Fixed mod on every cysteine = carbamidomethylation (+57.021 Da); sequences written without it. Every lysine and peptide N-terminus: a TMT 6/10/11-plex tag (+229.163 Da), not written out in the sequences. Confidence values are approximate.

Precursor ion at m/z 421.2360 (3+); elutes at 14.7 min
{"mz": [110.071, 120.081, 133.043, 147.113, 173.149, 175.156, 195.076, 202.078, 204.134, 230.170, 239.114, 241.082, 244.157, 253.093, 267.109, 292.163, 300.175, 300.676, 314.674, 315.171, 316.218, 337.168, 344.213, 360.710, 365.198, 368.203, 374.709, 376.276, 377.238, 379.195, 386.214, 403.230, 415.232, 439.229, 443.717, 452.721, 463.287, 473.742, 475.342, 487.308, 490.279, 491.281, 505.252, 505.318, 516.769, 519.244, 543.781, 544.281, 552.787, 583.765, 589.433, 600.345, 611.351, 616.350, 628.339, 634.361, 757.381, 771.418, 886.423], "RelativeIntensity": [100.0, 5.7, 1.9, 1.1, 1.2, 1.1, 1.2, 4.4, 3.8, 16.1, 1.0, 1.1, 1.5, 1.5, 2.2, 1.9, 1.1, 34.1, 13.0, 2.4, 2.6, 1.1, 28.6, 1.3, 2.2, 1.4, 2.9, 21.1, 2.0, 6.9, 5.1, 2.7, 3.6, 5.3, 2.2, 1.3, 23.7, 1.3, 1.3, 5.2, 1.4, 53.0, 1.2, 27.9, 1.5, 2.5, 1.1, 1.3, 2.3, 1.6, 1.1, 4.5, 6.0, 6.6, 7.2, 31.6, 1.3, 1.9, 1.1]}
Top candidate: GGFHQ(deam)Q(deam)K (0.99)
Modified residues: deamidation on Q5 and deamidation on Q6
Calculated monoisotopic mass: 1260.6868 Da
Mass error: -0.5 ppm
Matched intensity: 79%
Cleavages seen: 5 of 6
Source protein: D-glycerate dehydrogenase (CRDW_09370, A0ABM8K3Q0)
Residues: 238-244
Observed mass: 1260.686 Da
Residues the ladder does not order: G1-G2
Peak annotations:
376.276 → y1
505.318 → y2
634.361 → y3
771.418 → y4
386.214 → y4++
344.213 → b2
491.281 → b3
628.339 → b4
314.674 → b4++
757.381 → b5
379.195 → b5++
886.423 → b6
443.717 → b6++
487.308 → y2-H2O
616.350 → y3-H2O
316.218 → a2
463.287 → a3
600.345 → a4
415.232 → prec-H2O+++
239.114 → HQ(deam)-CO internal
267.109 → HQ(deam) internal
110.071 → imm(H)
120.081 → imm(F)
230.170 → tag ion

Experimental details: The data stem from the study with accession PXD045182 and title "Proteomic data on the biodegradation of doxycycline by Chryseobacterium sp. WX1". Source species: Chryseobacterium sp. P567. Experimental condition: strain: WX1; material: cells; time: 24 h; medium: doxycycline degradation medium. Cleaved with trypsin. MS2 spectra: HCD, acquired on Orbitrap Exploris 480.